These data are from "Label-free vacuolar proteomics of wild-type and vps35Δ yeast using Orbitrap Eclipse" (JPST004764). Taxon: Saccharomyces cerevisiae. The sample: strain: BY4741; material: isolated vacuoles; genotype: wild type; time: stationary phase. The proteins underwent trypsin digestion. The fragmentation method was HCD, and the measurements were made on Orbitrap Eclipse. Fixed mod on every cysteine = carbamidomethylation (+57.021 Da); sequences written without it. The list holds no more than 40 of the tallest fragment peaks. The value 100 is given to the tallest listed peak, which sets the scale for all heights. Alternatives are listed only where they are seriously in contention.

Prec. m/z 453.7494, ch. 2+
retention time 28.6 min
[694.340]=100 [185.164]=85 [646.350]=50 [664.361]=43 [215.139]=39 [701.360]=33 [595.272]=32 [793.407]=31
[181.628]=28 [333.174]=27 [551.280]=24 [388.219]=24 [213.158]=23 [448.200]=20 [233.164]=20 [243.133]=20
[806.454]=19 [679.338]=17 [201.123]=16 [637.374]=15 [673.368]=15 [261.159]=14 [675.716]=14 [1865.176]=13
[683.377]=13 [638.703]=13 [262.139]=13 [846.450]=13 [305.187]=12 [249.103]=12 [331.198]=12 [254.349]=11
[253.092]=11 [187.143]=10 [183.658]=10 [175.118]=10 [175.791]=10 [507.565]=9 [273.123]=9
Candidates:
1) LVVFDADK (confident, 99%)
Modifications: none
Calculated monoisotopic mass: 905.4858 Da
Precursor error: -1.7 ppm
Source protein: Protein disulfide-isomerase MPD1 (MPD1, Q12404)
Fragment assignments:
| m/z | ion |
|---|---|
| 694.34 | y6 |
| 185.16 | a2 |
| 595.27 | y5 |
| 793.41 | y7 |
| 333.17 | y3 |
| 213.16 | b2 |
| 448.20 | y4 |
| 262.14 | y2 |